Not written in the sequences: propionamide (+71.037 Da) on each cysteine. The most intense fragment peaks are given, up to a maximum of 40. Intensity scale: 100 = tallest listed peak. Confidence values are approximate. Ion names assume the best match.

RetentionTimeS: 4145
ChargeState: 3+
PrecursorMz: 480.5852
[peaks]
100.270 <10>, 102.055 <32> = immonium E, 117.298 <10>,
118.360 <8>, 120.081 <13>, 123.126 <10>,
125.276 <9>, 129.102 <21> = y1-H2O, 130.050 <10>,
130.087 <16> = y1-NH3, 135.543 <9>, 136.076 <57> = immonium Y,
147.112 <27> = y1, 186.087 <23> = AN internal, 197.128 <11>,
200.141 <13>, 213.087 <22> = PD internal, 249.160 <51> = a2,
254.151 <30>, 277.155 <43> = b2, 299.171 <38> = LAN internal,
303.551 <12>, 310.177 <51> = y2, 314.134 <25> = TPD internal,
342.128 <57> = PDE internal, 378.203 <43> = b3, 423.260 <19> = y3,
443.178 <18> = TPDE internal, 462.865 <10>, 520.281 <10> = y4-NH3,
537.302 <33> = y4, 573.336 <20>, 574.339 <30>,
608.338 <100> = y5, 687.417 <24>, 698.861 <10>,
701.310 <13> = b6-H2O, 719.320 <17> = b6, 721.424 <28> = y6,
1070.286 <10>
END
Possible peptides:
1) YITPDELANLYK | 0.99
PTMs: none; Calculated monoisotopic mass: 1438.7344 Da; Explained intensity: 75%; Cleavages seen: 8 of 11; Precursor neutral mass: 1438.734 Da; Stretches of unproven order: Y1-I2, P4-E6

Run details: Source species: Bos taurus. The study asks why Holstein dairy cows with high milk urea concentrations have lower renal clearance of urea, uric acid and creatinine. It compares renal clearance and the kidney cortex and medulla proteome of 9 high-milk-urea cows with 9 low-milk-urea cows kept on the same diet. Kidney cortex and medulla powder was lysed, separated by SDS-PAGE, and each lane cut into 10 slices for in-gel trypsin digestion. Peptides were run on EASY-nLC 1200 C18 nanoLC with a Q Exactive HF Orbitrap; slice data merged per animal. Sample details: strain: German Holstein; material: kidney cortex and medulla; medium: total mixed ration, 15% crude protein. The protease here was trypsin. Instrument: Q Exactive HF.